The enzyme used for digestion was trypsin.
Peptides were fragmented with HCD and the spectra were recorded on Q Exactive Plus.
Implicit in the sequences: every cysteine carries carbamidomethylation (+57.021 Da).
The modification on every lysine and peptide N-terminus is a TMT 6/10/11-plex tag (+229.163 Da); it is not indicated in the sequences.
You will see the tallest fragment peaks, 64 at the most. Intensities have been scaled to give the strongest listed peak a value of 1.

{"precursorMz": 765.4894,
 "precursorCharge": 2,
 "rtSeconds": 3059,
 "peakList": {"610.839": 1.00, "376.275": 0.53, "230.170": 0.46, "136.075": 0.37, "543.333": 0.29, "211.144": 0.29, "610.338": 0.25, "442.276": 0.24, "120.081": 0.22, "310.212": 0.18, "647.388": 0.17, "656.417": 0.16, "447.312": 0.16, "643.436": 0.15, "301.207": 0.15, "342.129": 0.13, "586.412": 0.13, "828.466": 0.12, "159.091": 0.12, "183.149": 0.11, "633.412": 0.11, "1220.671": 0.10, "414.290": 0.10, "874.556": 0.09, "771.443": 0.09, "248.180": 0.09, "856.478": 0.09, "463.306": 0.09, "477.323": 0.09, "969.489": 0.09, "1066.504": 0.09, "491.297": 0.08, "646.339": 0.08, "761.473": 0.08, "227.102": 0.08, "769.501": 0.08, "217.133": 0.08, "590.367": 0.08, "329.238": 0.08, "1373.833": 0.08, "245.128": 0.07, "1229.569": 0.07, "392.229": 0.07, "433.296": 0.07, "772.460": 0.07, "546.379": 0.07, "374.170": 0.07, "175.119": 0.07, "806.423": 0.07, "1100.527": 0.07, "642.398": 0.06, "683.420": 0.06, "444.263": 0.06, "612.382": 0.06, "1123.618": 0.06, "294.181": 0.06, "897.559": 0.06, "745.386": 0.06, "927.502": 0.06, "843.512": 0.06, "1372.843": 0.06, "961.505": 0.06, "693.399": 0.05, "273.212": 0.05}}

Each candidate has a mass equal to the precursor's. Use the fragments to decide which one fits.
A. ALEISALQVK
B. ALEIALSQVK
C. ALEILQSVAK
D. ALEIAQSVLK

The answer is C, ALEILQSVAK.

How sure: 99%
Fragment ions: {"y1": 376.275, "y2": 447.312, "y3": 546.379, "y4": 633.412, "y5": 761.473, "y6": 874.556, "b1": 301.207, "b2": 414.290, "b3": 543.333, "b4": 656.417, "b5": 769.501, "b6": 897.559, "a1": 273.212, "cleaved tag": 230.170}
Likely interfering peptide: VGFESGYMPFEMTDTK (3+), giving y2 477.323, y4 693.399, b6 806.423, b7 969.489, b8 1100.527